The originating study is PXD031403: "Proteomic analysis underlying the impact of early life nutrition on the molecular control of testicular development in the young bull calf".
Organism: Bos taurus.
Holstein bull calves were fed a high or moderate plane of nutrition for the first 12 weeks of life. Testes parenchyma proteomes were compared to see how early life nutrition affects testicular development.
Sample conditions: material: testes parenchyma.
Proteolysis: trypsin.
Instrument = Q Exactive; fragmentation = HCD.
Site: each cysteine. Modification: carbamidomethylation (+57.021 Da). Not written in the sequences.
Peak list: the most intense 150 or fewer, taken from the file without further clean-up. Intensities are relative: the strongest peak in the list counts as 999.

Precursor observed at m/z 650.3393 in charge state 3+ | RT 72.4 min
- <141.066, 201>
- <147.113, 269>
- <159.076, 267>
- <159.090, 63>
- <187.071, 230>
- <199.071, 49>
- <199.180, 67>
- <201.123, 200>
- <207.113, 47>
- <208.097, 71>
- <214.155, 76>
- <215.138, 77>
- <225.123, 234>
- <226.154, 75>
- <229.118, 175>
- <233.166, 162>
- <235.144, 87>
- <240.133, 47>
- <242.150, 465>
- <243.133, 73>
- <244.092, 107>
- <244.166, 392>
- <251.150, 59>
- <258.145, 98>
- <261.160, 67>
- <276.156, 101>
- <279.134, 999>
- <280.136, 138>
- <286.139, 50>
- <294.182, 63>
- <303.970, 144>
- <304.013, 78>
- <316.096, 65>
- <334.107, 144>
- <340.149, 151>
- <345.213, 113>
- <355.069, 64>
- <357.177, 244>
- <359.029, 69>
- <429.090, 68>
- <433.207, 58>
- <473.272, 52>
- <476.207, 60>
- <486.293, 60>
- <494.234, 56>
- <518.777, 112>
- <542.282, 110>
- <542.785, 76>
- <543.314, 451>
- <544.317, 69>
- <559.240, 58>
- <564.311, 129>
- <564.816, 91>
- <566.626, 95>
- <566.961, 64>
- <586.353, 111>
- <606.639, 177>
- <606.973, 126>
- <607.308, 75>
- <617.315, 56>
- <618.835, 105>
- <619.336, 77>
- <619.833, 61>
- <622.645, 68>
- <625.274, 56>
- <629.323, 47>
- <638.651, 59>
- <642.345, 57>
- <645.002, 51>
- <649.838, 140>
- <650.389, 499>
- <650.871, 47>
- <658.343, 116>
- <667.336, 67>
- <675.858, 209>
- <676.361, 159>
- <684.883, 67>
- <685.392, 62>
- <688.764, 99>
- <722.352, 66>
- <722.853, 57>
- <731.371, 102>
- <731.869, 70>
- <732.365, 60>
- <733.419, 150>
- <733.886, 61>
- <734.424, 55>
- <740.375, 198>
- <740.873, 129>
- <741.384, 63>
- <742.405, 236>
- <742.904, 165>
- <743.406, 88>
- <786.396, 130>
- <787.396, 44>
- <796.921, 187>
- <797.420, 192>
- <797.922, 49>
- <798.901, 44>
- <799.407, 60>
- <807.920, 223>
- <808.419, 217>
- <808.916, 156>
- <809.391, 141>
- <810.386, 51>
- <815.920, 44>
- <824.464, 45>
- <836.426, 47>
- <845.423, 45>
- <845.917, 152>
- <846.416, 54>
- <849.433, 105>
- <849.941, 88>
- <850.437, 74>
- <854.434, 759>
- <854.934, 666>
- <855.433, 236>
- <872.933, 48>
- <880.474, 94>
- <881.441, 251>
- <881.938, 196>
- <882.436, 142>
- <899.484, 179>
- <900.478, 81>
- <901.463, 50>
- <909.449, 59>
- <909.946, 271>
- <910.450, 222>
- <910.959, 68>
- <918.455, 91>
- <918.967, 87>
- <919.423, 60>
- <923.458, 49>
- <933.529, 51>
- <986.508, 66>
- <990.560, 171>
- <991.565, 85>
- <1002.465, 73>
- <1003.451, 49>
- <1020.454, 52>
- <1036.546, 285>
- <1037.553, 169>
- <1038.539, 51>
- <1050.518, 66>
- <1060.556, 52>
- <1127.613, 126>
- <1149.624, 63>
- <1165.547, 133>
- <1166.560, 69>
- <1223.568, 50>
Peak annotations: y1 = 147.11, y2 = 276.16, y4 = 486.29, y5 = 543.31, y6 = 658.34, y7 = 786.40, y8 = 899.48, y9 = 1036.55, y9^2 = 518.78, y10 = 1149.62, y11^2 = 618.84, y12^2 = 675.86, y13^2 = 740.38, y14^2 = 796.92, y15^2 = 854.43, y16^2 = 918.46, b2 = 242.15, b3 = 357.18, b9 = 1050.52, y2-H2O = 258.15, y12-NH3^2 = 667.34, y13-H2O^2 = 731.37, y15-H2O^2 = 845.42, y15-NH3^2 = 845.92, y16-H2O^2 = 909.45, y16-NH3^2 = 909.95, b2-NH3 = 225.12, b3-NH3 = 340.15, a2 = 214.16, internal-HLQD = 494.23, y5 iso1 = 544.32, y11^2 iso1 = 619.34, y11^2 iso2 = 619.83, y12^2 iso1 = 676.36, y13-H2O^2 iso1 = 731.87, y13-H2O^2 iso2 = 732.37, y13^2 iso1 = 740.87, y7 iso1 = 787.40, y14^2 iso1 = 797.42, y14^2 iso2 = 797.92, y15-NH3^2 iso1 = 846.42, y15^2 iso1 = 854.93, y15^2 iso2 = 855.43, y16-NH3^2 iso1 = 910.45, y16-NH3^2 iso2 = 910.96, y9 iso1 = 1037.55
Leading candidate: LQDLENSLHLQDGPLEK
Estimated confidence: near certain
Next best: nothing close
Elemental formula: C84H137N23O30
Mass error: +3.0 ppm
Share of listed intensity explained: 40%
From protein: Nesprin-2 (SYNE2, F1MF78)
Position in protein: 2298-2314
Stretches of unproven order: P14-L15